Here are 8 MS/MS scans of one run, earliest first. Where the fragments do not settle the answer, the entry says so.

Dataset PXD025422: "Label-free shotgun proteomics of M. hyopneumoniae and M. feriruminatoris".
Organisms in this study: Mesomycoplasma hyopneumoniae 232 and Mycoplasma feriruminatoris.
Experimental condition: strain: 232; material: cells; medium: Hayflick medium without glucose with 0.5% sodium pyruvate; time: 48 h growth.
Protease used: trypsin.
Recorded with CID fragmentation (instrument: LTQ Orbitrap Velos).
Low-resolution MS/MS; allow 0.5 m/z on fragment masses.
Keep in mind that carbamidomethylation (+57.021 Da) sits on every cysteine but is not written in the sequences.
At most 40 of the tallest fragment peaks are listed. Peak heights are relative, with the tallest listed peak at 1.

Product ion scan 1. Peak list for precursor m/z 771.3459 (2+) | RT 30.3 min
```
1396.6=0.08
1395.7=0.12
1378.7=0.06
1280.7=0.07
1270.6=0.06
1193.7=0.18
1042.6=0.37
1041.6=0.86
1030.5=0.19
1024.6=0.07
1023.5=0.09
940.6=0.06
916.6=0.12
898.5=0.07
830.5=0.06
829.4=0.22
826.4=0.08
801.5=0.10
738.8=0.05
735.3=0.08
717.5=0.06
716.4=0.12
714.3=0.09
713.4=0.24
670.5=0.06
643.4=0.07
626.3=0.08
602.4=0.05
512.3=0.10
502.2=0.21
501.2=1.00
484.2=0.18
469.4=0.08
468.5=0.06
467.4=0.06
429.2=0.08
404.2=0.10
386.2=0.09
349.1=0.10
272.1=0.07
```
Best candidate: RDNN(deam)TNLSNYSDK
How sure: 99%
Runners-up: -
Cleavages seen: 11 of 12 | Protein match: Uncharacterized protein (mhp493, Q600G2) | Residues: 1415-1427
Matched peaks:
272.1 → b2
349.1 → y3
386.2 → b3
484.2 → b4-NH3
501.2 → b4
502.2 → b4 isotope
512.3 → y4
602.4 → b5
626.3 → y5
713.4 → y6
714.3 → y6 isotope
716.4 → b6
717.5 → b6 isotope
801.5 → a7
826.4 → y7
829.4 → b7
830.5 → b7 isotope
898.5 → b8-H2O
916.6 → b8
940.6 → y8
1023.5 → y9-H2O
1030.5 → b9
1041.6 → y9
1042.6 → y9 isotope
1193.7 → b10
1270.6 → y11
1280.7 → b11
1378.7 → b12-NH3
1395.7 → b12
1396.6 → b12 isotope

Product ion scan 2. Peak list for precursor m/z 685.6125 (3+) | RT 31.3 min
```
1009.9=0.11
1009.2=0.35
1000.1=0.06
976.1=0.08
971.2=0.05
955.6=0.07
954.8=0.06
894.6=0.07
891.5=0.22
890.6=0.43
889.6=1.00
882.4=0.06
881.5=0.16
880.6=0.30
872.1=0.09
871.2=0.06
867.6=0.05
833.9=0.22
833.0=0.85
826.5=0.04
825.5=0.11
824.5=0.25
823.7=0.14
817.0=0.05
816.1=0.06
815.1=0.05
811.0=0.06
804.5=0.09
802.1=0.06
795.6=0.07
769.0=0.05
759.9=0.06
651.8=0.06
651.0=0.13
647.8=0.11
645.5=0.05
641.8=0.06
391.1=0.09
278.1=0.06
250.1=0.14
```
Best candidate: NYLGTENNNSSSSSGTEQK, carrying a calcium ion in place of two protons (+37.947 Da) at an undetermined site
How sure: 40%
Runners-up: -
Matched peaks:
250.1 → a2
278.1 → b2
391.1 → b3
804.5 → y15++
833.0 → y16++
880.6 → y17-H2O++
889.6 → y17++
954.8 → b18++
971.2 → y18++

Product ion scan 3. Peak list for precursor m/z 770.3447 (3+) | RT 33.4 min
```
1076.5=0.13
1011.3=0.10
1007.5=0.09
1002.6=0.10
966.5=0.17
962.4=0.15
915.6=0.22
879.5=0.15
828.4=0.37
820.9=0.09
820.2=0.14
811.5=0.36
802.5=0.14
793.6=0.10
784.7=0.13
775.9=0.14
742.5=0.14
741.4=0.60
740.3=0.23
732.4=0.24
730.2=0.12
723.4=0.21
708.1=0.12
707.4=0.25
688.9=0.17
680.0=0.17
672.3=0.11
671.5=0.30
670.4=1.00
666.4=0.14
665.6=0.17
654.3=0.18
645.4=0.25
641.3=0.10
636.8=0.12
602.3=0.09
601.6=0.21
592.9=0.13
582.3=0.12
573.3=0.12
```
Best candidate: QM(ox)PNMESQNSGSSSSAPAAAAAAK
How sure: 40%
Runners-up: QMPNM(ox)ESQNSGSSSSAPAAAAAAK (confidence 35%); QMP(ox)NMESQNSGSSSSAPAAAAAAK (confidence 10%)
The doubt is over which residue is modified.
Protein match: P146 adhesin like-protein, p97 paralog (p146, Q5ZZM3) | Residues: 1291-1314
Matched peaks, assuming the first:
573.3 → y7
645.4 → b12-H2O++
654.3 → b12++
670.4 → y8
671.5 → y8 isotope
688.9 → b13-H2O++
723.4 → y9-H2O
730.2 → b6-NH3
732.4 → b14-H2O++
741.4 → y9 or b14++
784.7 → b15++
811.5 → b16-H2O++ or y10-NH3
828.4 → y10
915.6 → y11
962.4 → b8
1002.6 → y12
1076.5 → b9

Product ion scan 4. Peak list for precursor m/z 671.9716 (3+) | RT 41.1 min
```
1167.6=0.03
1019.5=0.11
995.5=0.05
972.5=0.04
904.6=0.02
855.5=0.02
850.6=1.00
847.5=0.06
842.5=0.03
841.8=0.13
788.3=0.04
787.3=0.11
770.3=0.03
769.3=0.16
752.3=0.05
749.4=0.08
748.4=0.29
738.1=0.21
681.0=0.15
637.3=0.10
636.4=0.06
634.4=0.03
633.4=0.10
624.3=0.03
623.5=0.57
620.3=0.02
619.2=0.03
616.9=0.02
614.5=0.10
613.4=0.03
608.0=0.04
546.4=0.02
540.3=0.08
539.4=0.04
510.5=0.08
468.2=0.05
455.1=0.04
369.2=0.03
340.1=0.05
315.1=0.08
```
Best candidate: GEQPQNDPEN(deam)GVDSQLSAK
How sure: 98%
Runners-up: -
Cleavages seen: 11 of 18 | Protein match: Large ribosomal subunit protein uL22 (rplV, Q601K9) | Residues: 152-170
Matched peaks:
315.1 → b3
510.5 → y10++
540.3 → b5
546.4 → y5
614.5 → y12-H2O++
623.5 → y12++
633.4 → y6
634.4 → y6 isotope
636.4 → b6-H2O
637.3 → b6-NH3
681.0 → y13++
738.1 → y14++
748.4 → y7
749.4 → y7 isotope
752.3 → b7-NH3
769.3 → b7
770.3 → b7 isotope
847.5 → y8
850.6 → y16++
855.5 → b16++
904.6 → y9
995.5 → b9
1019.5 → y10
1167.6 → b11

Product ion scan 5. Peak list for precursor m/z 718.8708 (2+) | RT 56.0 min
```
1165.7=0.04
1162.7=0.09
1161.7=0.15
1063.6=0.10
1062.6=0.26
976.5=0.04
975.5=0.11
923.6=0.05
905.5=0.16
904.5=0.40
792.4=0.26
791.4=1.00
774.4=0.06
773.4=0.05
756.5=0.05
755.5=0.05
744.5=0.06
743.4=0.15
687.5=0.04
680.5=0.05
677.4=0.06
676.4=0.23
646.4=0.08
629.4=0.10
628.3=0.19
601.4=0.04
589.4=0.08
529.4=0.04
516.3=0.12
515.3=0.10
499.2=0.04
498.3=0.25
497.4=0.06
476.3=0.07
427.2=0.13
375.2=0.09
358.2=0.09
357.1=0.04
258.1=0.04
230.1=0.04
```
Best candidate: QFVSAIN(deam)SINNTK
How sure: 98%
Runners-up: -
Cleavages seen: 8 of 12 | Protein match: P110 membrane protein (p110, Q600G1) | Residues: 1087-1099
Matched peaks:
230.1 → y2-H2O
258.1 → b2-H2O
357.1 → b3-H2O
358.2 → b3-NH3
375.2 → b3
476.3 → y4
515.3 → b5-H2O
516.3 → b5-NH3
589.4 → y5
628.3 → b6-H2O
646.4 → b6
676.4 → y6
677.4 → y6 isotope
743.4 → b7-H2O
773.4 → y7-H2O
774.4 → y7-NH3
791.4 → y7
792.4 → y7 isotope
904.5 → y8
905.5 → y8 isotope
975.5 → y9
976.5 → y9 isotope
1062.6 → y10
1063.6 → y10 isotope
1161.7 → y11
1162.7 → y11 isotope

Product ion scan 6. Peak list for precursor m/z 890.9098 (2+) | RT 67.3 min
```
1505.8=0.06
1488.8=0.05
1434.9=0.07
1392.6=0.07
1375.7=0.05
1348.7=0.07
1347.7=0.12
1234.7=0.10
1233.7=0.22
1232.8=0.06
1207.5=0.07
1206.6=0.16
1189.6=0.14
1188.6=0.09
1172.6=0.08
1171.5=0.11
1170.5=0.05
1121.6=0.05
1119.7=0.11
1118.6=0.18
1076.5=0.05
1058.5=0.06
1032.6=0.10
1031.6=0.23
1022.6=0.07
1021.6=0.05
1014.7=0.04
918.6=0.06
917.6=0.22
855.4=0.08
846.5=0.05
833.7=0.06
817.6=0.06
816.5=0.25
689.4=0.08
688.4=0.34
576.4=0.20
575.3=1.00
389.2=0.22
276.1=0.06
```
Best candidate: N(deam)GSSSNN(deam)SNTQIWITR
How sure: 55%
Runners-up: N(deam)GSSSN(deam)NSNTQIWITR (confidence 25%); N(deam)GSSSNNSN(deam)TQIWITR (confidence 15%)
The doubt is over which residue is modified.
Protein match: PB1 domain-containing protein (mhp683, Q5ZZM4) | Residues: 972-987
Matched peaks, assuming the first:
276.1 → y2
389.2 → y3
575.3 → y4
576.4 → y4 isotope
688.4 → y5
689.4 → y5 isotope
816.5 → y6
817.6 → y6 isotope
833.7 → y15++
917.6 → y7
918.6 → y7 isotope
1014.7 → y8-NH3
1031.6 → y8
1032.6 → y8 isotope
1076.5 → b11-NH3
1118.6 → y9
1119.7 → y9 isotope
1188.6 → b12-H2O
1189.6 → b12-NH3
1206.6 → b12
1207.5 → b12 isotope
1233.7 → y10
1234.7 → y10 isotope
1347.7 → y11
1348.7 → y11 isotope
1375.7 → b13-NH3
1392.6 → b13
1434.9 → y12
1505.8 → b14

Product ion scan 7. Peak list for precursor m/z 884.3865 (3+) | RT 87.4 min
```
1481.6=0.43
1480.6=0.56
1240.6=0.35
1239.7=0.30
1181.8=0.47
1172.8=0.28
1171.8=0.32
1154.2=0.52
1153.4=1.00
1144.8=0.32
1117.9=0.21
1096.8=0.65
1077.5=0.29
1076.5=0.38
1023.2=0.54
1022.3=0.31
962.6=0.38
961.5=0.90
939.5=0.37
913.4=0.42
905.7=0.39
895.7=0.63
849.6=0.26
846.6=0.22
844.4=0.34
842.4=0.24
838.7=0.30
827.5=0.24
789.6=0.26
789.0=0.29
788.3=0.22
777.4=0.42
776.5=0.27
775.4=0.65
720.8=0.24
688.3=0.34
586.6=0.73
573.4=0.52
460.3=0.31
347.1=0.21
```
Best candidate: EYAN(deam)ESFAYCDEPIVSSDIIGDR
How sure: 90%
Runners-up: -
Cleavages seen: 15 of 22 | Protein match: Glyceraldehyde-3-phosphate dehydrogenase (gap, Q602B4) | Residues: 267-289
Matched peaks:
347.1 → y3
460.3 → y4
573.4 → y5
586.6 → y11++
688.3 → y6
775.4 → y7
776.5 → y7 isotope
788.3 → y14++
789.6 → b13++
842.4 → b7
895.7 → b15++
905.7 → y16++
913.4 → b8
961.5 → y9
962.6 → y9 isotope
1022.3 → y18++
1076.5 → b9
1077.5 → b9 isotope
1096.8 → b19++
1144.8 → y20++
1153.4 → b20++
1171.8 → y11
1172.8 → y11 isotope
1181.8 → b21++
1480.6 → b12
1481.6 → b12 isotope

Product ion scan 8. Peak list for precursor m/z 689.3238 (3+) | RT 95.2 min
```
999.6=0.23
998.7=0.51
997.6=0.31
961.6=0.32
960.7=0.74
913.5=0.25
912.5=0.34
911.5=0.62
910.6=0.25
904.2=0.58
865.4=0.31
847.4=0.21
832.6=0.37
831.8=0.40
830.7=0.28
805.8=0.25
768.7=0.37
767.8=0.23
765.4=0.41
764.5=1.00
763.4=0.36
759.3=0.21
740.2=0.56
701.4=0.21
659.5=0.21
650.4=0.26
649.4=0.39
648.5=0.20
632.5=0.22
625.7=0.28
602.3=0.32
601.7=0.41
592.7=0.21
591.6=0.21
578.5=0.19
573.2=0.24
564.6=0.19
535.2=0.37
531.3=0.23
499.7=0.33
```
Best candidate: SSNNQGIYGFSFN(deam)NQFLK
How sure: 50%
Runners-up: SSNNQGIYGFSFNN(deam)QFLK (confidence 30%); SSNNQGIYGFSFNNQ(deam)FLK (confidence 10%)
The doubt is over which residue is modified.
Protein match: P146 adhesin like-protein, p97 paralog (p146, Q5ZZM3) | Residues: 863-880
Matched peaks, assuming the first:
531.3 → b5
535.2 → b10++
573.2 → y9++
578.5 → b11++
601.7 → y10++
649.4 → y5
701.4 → b7
740.2 → y12++
764.5 → y6
765.4 → y6 isotope
768.7 → y13++
830.7 → b15++
847.4 → b8-NH3
904.2 → b16++
911.5 → y7
912.5 → y7 isotope
960.7 → b17++
998.7 → y8
999.6 → y8 isotope